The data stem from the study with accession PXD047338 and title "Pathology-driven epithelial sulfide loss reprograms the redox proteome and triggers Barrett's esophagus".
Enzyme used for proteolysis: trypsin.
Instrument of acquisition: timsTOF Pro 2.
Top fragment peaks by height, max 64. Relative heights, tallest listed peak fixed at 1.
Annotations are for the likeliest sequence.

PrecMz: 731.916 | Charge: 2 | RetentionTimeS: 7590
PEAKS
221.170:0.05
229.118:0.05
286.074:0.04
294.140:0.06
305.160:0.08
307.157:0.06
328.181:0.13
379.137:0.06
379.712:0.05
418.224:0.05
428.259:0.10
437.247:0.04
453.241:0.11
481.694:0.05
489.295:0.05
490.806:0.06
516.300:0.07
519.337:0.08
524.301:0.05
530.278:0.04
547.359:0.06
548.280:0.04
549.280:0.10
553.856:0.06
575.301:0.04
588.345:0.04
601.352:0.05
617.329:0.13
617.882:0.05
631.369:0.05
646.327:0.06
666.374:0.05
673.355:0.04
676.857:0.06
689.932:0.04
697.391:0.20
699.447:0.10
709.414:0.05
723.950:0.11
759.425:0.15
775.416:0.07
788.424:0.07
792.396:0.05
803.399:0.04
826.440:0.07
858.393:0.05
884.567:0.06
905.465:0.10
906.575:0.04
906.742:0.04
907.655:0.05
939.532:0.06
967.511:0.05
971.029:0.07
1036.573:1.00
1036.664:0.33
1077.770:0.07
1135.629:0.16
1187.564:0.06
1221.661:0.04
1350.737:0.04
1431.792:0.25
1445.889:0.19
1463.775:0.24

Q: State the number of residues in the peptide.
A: Its length is 13 residues.

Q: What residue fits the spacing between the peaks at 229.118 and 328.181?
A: Here the gap is 99.063, a match for valine (V) with its residue mass of 99.068.

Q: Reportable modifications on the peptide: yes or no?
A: None.

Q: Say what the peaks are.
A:
1036.573 y9
697.391 y6
1135.629 y10
328.181 b3
826.440 y7
939.532 y8
524.301 b5
229.118 b2
666.374 b12++

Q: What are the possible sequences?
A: {"IDVVPIEPHALFL": "very strong"}

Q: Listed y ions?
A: y6, y7, y8, y9 and y10.